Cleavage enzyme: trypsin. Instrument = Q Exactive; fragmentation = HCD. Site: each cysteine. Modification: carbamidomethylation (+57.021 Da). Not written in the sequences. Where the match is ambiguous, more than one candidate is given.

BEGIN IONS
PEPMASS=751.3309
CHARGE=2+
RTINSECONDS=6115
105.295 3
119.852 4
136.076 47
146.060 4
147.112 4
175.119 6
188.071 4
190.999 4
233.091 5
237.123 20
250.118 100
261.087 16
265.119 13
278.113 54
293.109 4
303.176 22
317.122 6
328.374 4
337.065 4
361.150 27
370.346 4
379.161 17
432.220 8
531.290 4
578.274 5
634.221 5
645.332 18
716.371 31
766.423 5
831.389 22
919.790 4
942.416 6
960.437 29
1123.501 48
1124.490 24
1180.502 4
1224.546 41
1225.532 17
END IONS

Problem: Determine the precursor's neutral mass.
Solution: In daltons, 1500.647, from (m/z − 1.00728) × 2.

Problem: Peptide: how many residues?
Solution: Length: 13 residues.

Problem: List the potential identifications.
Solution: NYTYEDANVEGAR (prob. 0.99)

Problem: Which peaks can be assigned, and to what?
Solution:
- imm. Y, 136.076
- y1, 175.119
- int YT-CO, 237.123
- a2, 250.118
- b2-NH3, 261.087
- int YT, 265.119
- b2, 278.113
- y3, 303.176
- b3-H2O, 361.150
- b3, 379.161
- y4, 432.220
- y5, 531.290
- y6, 645.332
- y7, 716.371
- y8, 831.389
- y9, 960.437
- y10, 1123.501
- y11, 1224.546

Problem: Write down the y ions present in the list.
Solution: y1, y3, y4, y5, y6, y7, y8, y9, y10 and y11.

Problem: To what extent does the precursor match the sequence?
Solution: From the calculated m/z, 751.3313, an error of -0.6 ppm follows.